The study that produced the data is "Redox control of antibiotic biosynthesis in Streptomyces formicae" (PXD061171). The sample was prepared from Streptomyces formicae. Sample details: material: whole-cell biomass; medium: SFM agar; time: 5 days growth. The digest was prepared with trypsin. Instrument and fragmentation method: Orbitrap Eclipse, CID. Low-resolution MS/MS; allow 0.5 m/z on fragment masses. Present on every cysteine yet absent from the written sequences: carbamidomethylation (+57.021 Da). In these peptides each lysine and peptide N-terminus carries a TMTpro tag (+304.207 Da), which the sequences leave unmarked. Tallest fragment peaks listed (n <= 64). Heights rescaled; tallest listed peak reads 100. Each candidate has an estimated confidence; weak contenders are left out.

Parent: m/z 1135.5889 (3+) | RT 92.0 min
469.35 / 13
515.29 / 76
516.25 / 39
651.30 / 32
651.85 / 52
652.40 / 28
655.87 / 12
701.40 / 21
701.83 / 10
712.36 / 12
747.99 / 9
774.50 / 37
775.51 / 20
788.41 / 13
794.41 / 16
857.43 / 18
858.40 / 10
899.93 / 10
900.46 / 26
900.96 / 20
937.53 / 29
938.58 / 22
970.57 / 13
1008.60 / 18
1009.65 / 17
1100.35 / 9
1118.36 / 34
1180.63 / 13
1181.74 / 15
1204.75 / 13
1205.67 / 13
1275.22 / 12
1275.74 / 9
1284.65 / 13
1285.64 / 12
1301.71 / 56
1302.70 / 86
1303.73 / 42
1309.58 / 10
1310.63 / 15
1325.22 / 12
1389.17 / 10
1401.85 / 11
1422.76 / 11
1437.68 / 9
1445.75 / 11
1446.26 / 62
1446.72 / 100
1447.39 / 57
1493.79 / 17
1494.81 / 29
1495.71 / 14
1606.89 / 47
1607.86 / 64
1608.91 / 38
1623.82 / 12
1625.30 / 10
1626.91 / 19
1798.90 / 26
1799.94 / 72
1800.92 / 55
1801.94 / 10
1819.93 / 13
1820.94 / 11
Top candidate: GTPTLYAGDELALPDADVPPHLVQDPWGR (confident, 99%)
Molecular formula: C148[13C]7H235N37[15N]2O47; Theoretical neutral mass: 3403.7373 Da; Precursor mass error: +2.2 ppm; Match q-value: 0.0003; Protein: Alpha-glucosidase/glycosyl hydrolase (KY5_0699, A0A291Q2K4); Protein positions: 363-391; Organism: Streptomyces formicae; Measured neutral mass: 3403.745 Da
Peak identities: 515.29 = y4 | 651.30 = y11++ | 774.50 = b5 | 775.51 = b5 iso1 | 857.43 = y7 | 858.40 = y7 iso1 | 899.93 = y16++ | 900.96 = b15-H2O++ | 937.53 = b6 | 938.58 = b6 iso1 | 970.57 = y8 | 1008.60 = b7 | 1180.63 = b9 | 1204.75 = y10 | 1284.65 = y11-NH3 | 1285.64 = y11-NH3 iso1 | 1301.71 = y11 | 1309.58 = b10 | 1422.76 = b11 | 1445.75 = b25++ | 1493.79 = b12 | 1606.89 = b13 | 1798.90 = y16